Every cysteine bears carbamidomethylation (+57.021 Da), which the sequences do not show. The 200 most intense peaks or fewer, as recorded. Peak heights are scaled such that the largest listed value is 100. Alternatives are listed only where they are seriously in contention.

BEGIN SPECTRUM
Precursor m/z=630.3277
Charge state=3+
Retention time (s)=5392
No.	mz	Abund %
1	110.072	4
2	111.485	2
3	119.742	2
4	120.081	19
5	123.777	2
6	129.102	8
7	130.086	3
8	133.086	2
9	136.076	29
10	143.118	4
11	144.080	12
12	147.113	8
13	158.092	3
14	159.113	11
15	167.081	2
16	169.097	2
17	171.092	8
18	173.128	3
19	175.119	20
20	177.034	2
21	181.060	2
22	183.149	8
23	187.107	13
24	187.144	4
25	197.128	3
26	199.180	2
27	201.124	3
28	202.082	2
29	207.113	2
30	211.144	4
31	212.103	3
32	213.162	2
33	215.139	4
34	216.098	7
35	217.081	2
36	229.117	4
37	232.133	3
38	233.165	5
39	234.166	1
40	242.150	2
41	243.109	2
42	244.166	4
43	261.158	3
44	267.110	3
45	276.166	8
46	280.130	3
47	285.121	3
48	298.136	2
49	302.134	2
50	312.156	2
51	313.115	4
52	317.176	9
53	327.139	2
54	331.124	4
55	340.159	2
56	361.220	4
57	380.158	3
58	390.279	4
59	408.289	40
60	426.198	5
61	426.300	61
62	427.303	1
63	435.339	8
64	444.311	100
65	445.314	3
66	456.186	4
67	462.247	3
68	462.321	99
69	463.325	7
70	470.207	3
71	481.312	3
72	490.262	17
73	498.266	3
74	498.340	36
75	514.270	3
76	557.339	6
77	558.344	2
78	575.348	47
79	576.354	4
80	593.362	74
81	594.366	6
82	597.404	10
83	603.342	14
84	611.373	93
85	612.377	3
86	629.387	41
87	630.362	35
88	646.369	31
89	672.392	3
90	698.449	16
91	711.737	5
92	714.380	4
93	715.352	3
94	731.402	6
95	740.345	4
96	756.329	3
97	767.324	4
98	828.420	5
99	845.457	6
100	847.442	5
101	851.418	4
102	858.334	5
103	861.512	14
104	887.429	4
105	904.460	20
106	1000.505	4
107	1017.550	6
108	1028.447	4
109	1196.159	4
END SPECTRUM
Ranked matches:
  LPGWDECVAYTVPLIR: 90%
Modified residues: only the fixed ones | Share of listed intensity explained: 13% | Bonds covered: 7 of 15 | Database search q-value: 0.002 | Protein match: Protein NipSnap (409442, A0A7M7H2P4) | Residues whose order the peaks leave open: L1-P2, G3-C7, V8-A9, P13-I15
Peak annotations:
136.076 immonium Y
158.092 y1-NH3
175.119 y1
183.149 a2
211.144 b2
481.312 y4-NH3
498.340 y4
597.404 y5
698.449 y6
858.334 b7
861.512 y7
1028.447 b9

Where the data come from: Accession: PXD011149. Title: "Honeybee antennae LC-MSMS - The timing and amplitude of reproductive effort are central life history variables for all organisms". This one is from Apis mellifera. Proteins were digested with trypsin. What were the spectra measured on? Q Exactive.